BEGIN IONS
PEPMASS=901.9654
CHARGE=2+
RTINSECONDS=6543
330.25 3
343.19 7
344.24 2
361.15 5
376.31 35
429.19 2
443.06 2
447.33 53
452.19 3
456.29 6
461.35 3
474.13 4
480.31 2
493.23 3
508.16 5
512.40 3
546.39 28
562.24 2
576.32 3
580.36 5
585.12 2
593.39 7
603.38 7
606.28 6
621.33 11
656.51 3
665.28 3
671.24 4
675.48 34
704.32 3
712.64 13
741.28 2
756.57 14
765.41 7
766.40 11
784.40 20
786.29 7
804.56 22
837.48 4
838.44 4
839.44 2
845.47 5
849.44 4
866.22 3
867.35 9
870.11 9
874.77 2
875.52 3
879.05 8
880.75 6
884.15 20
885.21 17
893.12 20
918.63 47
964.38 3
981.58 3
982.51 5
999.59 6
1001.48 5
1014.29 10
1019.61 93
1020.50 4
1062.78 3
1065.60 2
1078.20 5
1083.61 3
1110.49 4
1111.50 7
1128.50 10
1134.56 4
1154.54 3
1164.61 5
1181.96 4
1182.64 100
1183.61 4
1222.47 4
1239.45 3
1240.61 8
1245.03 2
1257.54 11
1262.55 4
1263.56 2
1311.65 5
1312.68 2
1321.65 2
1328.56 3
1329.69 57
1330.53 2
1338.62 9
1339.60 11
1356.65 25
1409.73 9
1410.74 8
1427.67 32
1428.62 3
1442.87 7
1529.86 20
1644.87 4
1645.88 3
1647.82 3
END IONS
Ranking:
1) LC[Carbamidomethyl]SLFYTNEEVAK[TMT6plex] (0.99)
Molecular formula: C78[13C]4H128N17[15N]O25S
Monoisotopic mass: 1801.9123 Da
Bonds covered: 12 of 12
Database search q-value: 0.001
Protein match: Matrin-3 (MATR3, P43243)
Stretches of unproven order: none
Fragment annotation: y1+ 376.31, y2+ 447.33, y3+ 546.39, y4+ 675.48, y5+ 804.56, y6+ 918.63, y7+ 1019.61, y8+ 1182.64, y9+ 1329.69, y10+ 1442.87, y11+ 1529.86, y11++ 765.41, y12++ 845.47, b3+ 361.15, b5+ 621.33, b6+ 784.40, b8+ 999.59, b9+ 1128.50, b10+ 1257.54, b11+ 1356.65, b12+ 1427.67, y7-H2O+ 1001.48, y8-H2O+ 1164.61, y9-H2O+ 1311.65, y11-H2O++ 756.57, b3-H2O+ 343.19, b4-H2O+ 456.29, b5-H2O+ 603.38, b6-H2O+ 766.40, b7-H2O+ 867.35, b8-NH3+ 982.51, b9-H2O+ 1110.49, b9-NH3+ 1111.50, b10-NH3+ 1240.61, b11-H2O+ 1338.62, b11-NH3+ 1339.60, b12-H2O+ 1409.73, a5+ 593.39, parent-H2O++ 893.12, y7+ iso1 1020.50, y8+ iso1 1183.61, y9+ iso1 1330.53, b12-H2O+ iso1 1410.74, b12+ iso1 1428.62

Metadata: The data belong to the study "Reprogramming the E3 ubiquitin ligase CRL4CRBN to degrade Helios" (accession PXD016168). The sample analysed here came from Homo sapiens. Conditions of this sample: run type: fraction series; strain: Jurkat; material: cells; health: T-cell acute lymphoblastic leukemia cell line; time: 4 hours; tmt channels: vehicle (DMSO) x3, ALV1 1 µM, ALV2 1 µM; fraction: 7. Enzyme: trypsin. The instrument was Orbitrap Fusion Lumos, and the fragmentation method was CID. Fragment tolerance: 0.5 m/z.